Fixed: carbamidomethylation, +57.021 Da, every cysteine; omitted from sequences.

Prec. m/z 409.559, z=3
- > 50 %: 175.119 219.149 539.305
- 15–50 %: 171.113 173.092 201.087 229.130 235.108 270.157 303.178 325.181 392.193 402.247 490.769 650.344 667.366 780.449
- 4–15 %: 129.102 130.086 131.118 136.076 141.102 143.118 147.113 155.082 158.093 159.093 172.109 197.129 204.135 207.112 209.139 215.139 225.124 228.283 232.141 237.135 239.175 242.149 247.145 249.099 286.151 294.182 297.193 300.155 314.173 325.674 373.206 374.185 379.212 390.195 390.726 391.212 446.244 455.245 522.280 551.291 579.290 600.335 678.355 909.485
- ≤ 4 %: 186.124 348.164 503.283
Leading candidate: FVAELQHVAGR (99%)
Modified residues: none
Calculated monoisotopic mass: 1225.6568 Da
Share of listed intensity explained: 72%
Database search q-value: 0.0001
Measured neutral mass: 1225.655 Da
Identified fragments:
| m/z | ion |
|---|---|
| 143.118 | int. VA-CO |
| 158.093 | y1-NH3 |
| 171.113 | int. VA |
| 173.092 | int. AE-CO |
| 175.119 | y1 |
| 201.087 | int. AE |
| 209.139 | int. HV-CO |
| 219.149 | a2 |
| 232.141 | y2 |
| 237.135 | int. HV |
| 242.149 | int. LQ |
| 247.145 | b2 |
| 270.157 | y5++ |
| 286.151 | y3-NH3 |
| 300.155 | int. VAE |
| 303.178 | y3 |
| 314.173 | int. AEL |
| 325.674 | y6-NH3++ |
| 379.212 | int. LQH |
| 390.726 | y7++ |
| 402.247 | y4 |
| 446.244 | y8-H2O++ |
| 455.245 | y8++ |
| 490.769 | y9++ |
| 522.280 | y5-NH3 |
| 539.305 | y5 |
| 650.344 | y6-NH3 |
| 667.366 | y6 |
| 780.449 | y7 |
| 909.485 | y8 |

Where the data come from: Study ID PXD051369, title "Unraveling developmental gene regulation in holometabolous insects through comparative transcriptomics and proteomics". Species: Bombyx mori. Conditions of this sample: material: whole animal; time: egg, freshly laid (white); stage: egg. The proteins had been digested by trypsin. The peptide ions were fragmented by HCD; the mass spectrometer was Orbitrap Exploris 480.